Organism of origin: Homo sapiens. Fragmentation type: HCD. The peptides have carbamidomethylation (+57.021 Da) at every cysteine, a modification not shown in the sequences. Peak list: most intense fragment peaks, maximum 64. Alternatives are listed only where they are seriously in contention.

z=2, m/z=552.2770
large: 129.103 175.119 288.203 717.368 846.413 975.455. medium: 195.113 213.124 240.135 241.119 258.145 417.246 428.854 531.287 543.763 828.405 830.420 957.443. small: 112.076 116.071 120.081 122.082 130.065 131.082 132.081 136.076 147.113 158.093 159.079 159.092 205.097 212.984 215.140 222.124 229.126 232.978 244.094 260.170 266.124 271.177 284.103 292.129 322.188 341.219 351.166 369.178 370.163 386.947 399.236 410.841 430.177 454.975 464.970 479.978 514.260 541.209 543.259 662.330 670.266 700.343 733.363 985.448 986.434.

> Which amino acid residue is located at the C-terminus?
R, arginine.

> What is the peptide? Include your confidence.
KEEWNEIR
Reliability: confident

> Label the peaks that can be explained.
175.12 y1, 288.20 y2, 417.25 y3, 531.29 y4, 717.37 y5, 846.41 y6, 975.46 y7, 258.15 b2, 158.09 y1-NH3, 271.18 y2-NH3, 399.24 y3-H2O, 514.26 y4-NH3, 700.34 y5-NH3, 828.41 y6-H2O, 957.44 y7-H2O, 240.14 b2-H2O, 241.12 b2-NH3, 369.18 b3-H2O, 370.16 b3-NH3, 543.76 p-NH3 2+, 244.09 internal NE, 543.26 internal WNEI, 159.09 imm. W

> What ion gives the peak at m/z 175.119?
The peak at m/z 175.119 comes from y1, that is, the last residue (R), charge 1+.

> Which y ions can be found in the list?
y1, y2, y3, y4, y5, y6 and y7.